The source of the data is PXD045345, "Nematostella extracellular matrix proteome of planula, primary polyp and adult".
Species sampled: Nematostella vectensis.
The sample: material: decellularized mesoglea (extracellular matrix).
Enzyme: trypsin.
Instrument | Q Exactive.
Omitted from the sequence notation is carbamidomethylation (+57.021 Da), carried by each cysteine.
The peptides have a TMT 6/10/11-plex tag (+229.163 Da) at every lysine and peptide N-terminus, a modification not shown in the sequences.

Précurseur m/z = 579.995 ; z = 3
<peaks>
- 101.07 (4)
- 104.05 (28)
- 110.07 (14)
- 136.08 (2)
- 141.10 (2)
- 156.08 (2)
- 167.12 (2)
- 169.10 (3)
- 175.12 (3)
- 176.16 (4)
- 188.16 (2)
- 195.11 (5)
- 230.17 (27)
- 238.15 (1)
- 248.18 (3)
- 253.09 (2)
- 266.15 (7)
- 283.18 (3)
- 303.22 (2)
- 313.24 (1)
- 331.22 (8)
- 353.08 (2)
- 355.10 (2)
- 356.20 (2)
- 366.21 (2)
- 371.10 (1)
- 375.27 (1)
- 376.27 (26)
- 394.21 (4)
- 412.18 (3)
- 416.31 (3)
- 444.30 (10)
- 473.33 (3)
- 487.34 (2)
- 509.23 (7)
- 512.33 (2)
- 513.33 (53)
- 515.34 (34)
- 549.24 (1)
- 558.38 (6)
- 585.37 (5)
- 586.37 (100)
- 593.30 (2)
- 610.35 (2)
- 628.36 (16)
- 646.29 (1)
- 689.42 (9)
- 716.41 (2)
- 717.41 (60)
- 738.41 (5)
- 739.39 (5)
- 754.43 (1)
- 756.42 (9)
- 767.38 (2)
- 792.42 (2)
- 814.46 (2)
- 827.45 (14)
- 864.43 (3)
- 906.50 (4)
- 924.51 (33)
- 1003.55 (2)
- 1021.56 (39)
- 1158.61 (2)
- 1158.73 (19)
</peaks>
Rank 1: TIAAMPPAQDHK [99%]
PTMs: only the fixed ones; Calculated mass: 1736.9649 Da; Matched intensity: 88%; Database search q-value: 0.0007; From protein: Trifunctional purine biosynthetic protein adenosine-3 (NEMVEDRAFT_v1g114087, A7SD96); Measured neutral mass: 1736.963 Da; Order taken from the database: none
Labelled peaks:
  101.07 imm Q
  104.05 imm M
  110.07 imm H
  141.10 internal-PA-CO
  167.12 internal-PP-CO
  169.10 internal-PA
  195.11 internal-PP
  230.17 whole tag
  253.09 internal-DH
  266.15 internal-PPA
  303.22 a1
  331.22 b1
  376.27 y1
  394.21 internal-PPAQ
  412.18 internal-PAQD
  416.31 a2
  444.30 b2
  487.34 a3
  509.23 internal-PPAQD
  513.33 y2
  515.34 b3
  549.24 internal-PAQDH
  558.38 a4
  586.37 b4
  610.35 y3-H2O
  628.36 y3
  646.29 internal-PPAQDH
  689.42 a5
  717.41 b5
  738.41 y4-H2O
  739.39 y4-NH3
  756.42 y4
  814.46 b6
  827.45 y5
  906.50 y6-H2O
  924.51 y6
  1003.55 y7-H2O
  1021.56 y7